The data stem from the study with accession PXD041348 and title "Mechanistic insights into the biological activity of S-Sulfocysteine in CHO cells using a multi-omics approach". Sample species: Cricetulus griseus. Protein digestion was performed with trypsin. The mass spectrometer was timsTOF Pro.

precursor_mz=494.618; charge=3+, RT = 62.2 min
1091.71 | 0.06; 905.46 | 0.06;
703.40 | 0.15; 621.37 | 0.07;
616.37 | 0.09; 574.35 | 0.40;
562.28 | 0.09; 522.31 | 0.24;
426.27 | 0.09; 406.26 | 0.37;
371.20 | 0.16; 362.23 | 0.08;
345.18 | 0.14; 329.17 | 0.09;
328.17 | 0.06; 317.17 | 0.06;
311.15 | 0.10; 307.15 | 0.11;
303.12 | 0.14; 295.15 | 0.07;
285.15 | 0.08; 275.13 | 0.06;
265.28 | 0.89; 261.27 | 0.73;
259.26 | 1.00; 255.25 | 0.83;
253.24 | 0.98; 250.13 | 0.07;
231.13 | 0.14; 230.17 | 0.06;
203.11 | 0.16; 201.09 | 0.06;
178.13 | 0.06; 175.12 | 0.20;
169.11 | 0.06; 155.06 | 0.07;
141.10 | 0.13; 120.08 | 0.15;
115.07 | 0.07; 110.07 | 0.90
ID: [TMTpro]-TPAEASVPLHR
Match probability: 99%
Theoretical neutral mass: 1480.8323 Da
Bond coverage: 6 of 10
Precursor neutral mass: 1480.832 Da
Order not shown by the fragments: P2-A3, A5-S6, P8-H10
Marked peaks: y1 (175.12) | y4 (522.31) | y5 (621.37) | b1 (406.26) | b3 (574.35) | b4 (703.40) | y2-NH3 (295.15) | imm(H) (110.07)